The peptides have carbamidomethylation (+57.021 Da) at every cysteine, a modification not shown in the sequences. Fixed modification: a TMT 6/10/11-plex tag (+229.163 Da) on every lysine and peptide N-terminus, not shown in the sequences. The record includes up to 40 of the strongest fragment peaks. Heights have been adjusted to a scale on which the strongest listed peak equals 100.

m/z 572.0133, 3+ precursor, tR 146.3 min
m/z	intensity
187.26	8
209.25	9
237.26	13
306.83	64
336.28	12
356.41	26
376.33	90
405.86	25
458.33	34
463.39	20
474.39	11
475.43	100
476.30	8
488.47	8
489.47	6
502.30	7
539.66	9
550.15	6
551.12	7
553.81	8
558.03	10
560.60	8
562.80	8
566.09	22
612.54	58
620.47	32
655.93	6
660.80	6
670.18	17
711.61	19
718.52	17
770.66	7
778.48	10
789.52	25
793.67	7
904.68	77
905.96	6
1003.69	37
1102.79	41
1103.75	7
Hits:
  LDLFAN[Deamidated]VVHVK	99%
PTMs: deamidation on N6
Precursor error: -2.9 ppm
Intensity explained: 82%
Cleavages seen: 7 of 10
Protein match: Isocitrate dehydrogenase [NAD] subunit, mitochondrial (Idh3b, Q91VA7)
Species: Mus musculus
Residues the ladder does not order: L1-F4
Labelled peaks:
187.26	8	none
209.25	9	none
237.26	13	none
306.83	64	y3++
336.28	12	none
356.41	26	y4++
376.33	90	y1+
405.86	25	y5++
458.33	34	b2+ or y10+++
463.39	20	y6++
474.39	11	none
475.43	100	y2+
476.30	8	y2+ isotope
488.47	8	none
489.47	6	none
502.30	7	b7++
539.66	9	none
550.15	6	none
551.12	7	none
553.81	8	none
558.03	10	none
560.60	8	none
562.80	8	none
566.09	22	precursor-H2O+++
612.54	58	y3+
620.47	32	b9++
655.93	6	none
660.80	6	none
670.18	17	b10++
711.61	19	y4+
718.52	17	b4+
770.66	7	none
778.48	10	none
789.52	25	b5+
793.67	7	y5-NH3+
904.68	77	b6+
905.96	6	none
1003.69	37	b7+
1102.79	41	b8+
1103.75	7	b8+ isotope

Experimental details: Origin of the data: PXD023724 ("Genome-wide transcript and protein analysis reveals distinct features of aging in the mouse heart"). Sample from Mus musculus. Whole hearts lysed in SDS buffer, reduced/alkylated, methanol/chloroform precipitated, Lys-C/trypsin digested, TMT 10-plex labelled, basic reversed-phase fractionated into 24 fractions, LC-MS/MS on Orbitrap Fusion. Sample details: strain: Diversity Outbred; material: heart; mixed in run: 10 mice of ages 6, 12 and 18 months, both sexes. The enzyme used for digestion was trypsin. Acquired on Orbitrap Fusion with CID. Low-resolution MS/MS; allow 0.5 m/z on fragment masses.